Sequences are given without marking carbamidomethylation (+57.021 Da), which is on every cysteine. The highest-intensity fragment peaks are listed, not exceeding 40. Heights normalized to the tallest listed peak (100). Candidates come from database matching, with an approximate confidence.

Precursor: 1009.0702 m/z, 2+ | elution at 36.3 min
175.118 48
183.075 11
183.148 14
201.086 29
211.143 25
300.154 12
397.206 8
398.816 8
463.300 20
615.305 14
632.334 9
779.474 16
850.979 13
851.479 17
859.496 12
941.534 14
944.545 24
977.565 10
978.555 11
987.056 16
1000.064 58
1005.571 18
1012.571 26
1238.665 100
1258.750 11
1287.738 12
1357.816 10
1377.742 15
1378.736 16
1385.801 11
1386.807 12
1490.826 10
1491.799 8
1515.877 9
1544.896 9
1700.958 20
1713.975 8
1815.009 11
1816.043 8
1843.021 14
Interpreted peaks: {"1238.665": "y12", "1000.064": "prec-H2O^2", "175.118": "y1", "201.086": "b2", "1012.571": "y10", "211.143": "PL internal", "944.545": "y18^2", "1700.958": "y16-NH3", "1005.571": "b9", "851.479": "y16-NH3^2 M+1", "779.474": "b7", "1378.736": "y13-NH3 M+1", "1377.742": "y13-NH3", "183.148": "PL-CO internal", "615.305": "y6-NH3", "941.534": "y9", "1843.021": "b18", "850.979": "y16-NH3^2", "859.496": "y16^2", "300.154": "b3", "1386.807": "b13 M+1", "183.075": "b2-H2O", "1385.801": "b13", "1490.826": "y14-NH3", "1357.816": "a13", "977.565": "a9", "632.334": "y6", "1713.975": "b17", "397.206": "b4"}
Rank 1: Q(deam)AVPLIRPEAPIVGTGLER
Match confidence: very high
PTMs: deamidation on Q1; Chemical formula: C90H153N25O27; Error: -5.4 ppm; Share of listed intensity explained: 83%; Bond coverage: 10 of 18; Organism: Flavobacterium johnsoniae

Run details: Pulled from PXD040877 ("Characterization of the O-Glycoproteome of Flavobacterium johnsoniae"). The origin of the sample is Flavobacterium johnsoniae UW101. The sample: strain: UW101; material: soluble fraction; extract: SDS-PAGE gel bands, trypsin digest. The peptides come from proteins digested with trypsin. MS used: Orbitrap Fusion Lumos.